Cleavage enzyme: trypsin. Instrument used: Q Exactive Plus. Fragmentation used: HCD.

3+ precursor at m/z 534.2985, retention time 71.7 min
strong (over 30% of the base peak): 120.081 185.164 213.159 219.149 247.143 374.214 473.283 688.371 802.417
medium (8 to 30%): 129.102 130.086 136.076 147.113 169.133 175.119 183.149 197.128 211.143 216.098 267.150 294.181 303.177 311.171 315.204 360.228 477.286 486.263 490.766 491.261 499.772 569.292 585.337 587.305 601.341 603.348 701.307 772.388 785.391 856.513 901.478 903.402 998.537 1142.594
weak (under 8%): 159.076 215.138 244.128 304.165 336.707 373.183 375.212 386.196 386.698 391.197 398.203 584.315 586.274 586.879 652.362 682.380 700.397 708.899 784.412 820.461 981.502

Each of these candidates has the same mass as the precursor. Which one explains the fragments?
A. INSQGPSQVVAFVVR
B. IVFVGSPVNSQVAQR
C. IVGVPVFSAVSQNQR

The answer is B.

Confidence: near certain
Assigned peaks:
185.164  a2
802.417  y7
120.081  imm(F)
213.159  b2
374.214  y3
219.149  int. VF-28
473.283  y4
688.371  y6
247.143  int. VF
499.772  y9(2+)
601.341  y5
998.537  y9
175.119  y1
360.228  b3
169.133  int. PV-28
1142.594  y11
585.337  b6-18
491.261  y9-17(2+)
311.171  int. PVN
603.348  b6
197.128  int. PV
785.391  y7-17
490.766  y9-18(2+)
303.177  y2
216.098  int. SQ
901.478  y8
391.197  int. FVGS
784.412  y7-18
700.397  b7
244.128  int. VGS
584.315  y5-17
981.502  y9-17
398.203  int. SPVN
304.165  int. FVG